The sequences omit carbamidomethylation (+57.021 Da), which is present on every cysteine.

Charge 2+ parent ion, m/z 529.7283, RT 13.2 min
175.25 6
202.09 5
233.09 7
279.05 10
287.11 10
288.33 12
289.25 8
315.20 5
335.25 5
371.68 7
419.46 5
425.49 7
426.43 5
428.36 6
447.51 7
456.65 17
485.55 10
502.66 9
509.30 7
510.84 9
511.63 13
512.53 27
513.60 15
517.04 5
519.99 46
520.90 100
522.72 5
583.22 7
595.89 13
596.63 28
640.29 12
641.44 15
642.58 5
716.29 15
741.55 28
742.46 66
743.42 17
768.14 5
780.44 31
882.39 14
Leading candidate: YDTSQEMGK (probable)
Error: +3.2 ppm; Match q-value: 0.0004; Source protein: Methionine gamma-lyase (mdeA_1, A0A136WFP8); Protein's organism: Anaerotignum neopropionicum; Observed mass: 1057.442 Da; Residues the ladder does not order: Y1-D2, T3-E6, M7-K9
Assignments: 335.25 (y3); 780.44 (y7); 279.05 (b2); 520.90 (precursor-H2O++)

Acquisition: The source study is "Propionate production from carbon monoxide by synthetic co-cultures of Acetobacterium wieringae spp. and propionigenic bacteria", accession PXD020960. Species listed for the study: Acetobacterium wieringae and Anaerotignum neopropionicum DSM 3847. Recorded for this sample: strain: Acetobacterium wieringae strain JM + Anaerotignum neopropionicum DSM 3847; material: cell pellet; treatment: carbon monoxide with 20 mM acetate; medium: basal medium with 1 mM formate, 0.1 g/L yeast extract, 20 mM acetate, CO/N2/CO2 (50:30:20) headspace; time: day 15; extract: SDS lysate, in-gel trypsin digest; fraction: gel slice 1. The peptides come from proteins digested with trypsin. Instrument: LTQ Orbitrap, CID. Expect fragment mass errors of up to 0.5 m/z.